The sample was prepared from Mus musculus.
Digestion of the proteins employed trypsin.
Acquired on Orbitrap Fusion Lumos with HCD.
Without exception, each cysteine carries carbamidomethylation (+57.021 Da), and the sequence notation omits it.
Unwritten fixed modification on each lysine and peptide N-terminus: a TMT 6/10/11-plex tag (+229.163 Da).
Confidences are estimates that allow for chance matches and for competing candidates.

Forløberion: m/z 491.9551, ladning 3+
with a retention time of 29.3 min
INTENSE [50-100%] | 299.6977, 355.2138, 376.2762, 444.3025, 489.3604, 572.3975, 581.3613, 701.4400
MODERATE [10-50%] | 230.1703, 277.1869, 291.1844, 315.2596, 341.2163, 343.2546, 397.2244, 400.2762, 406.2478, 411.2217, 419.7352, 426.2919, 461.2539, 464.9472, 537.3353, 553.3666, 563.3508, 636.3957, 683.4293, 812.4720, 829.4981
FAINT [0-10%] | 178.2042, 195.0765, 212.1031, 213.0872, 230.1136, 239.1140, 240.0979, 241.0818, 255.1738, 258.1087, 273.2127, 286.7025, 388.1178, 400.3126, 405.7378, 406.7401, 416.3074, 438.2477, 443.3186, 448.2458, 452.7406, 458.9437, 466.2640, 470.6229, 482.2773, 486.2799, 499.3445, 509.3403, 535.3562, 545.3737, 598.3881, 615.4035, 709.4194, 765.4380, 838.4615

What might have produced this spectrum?
#1 ITHQEM[+15.9949]IK (high)

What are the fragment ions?
376.2762 y(1) | 489.3604 y(2) | 636.3957 y(3) | 765.4380 y(4) | 343.2546 b(1) | 444.3025 b(2) | 581.3613 b(3) | 291.1844 b(3)^2 | 709.4194 b(4) | 355.2138 b(4)^2 | 838.4615 b(5) | 419.7352 b(5)^2 | 572.3975 y(3)-CH4SO | 701.4400 y(4)-CH4SO | 829.4981 y(5)-CH4SO | 438.2477 y(5)-H2O^2 | 426.2919 b(2)-H2O | 563.3508 b(3)-H2O | 411.2217 b(5)-NH3^2 | 315.2596 a(1) | 416.3074 a(2) | 553.3666 a(3) | 470.6229 precursor-CH4SO^3 | 486.2799 precursor-NH3^3 | 230.1136 internal QE-CO | 239.1140 internal TH | 240.0979 internal QE-H2O | 258.1087 internal QE | 230.1703 cleaved tag

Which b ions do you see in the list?
b1, b2, b3, b4 and b5.

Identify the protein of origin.
Methylthioribulose-1-phosphate dehydratase (Apip, Q9WVQ5), residues 134 to 141.

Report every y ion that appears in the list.
y1, y2, y3 and y4.

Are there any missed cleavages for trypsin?
No, none.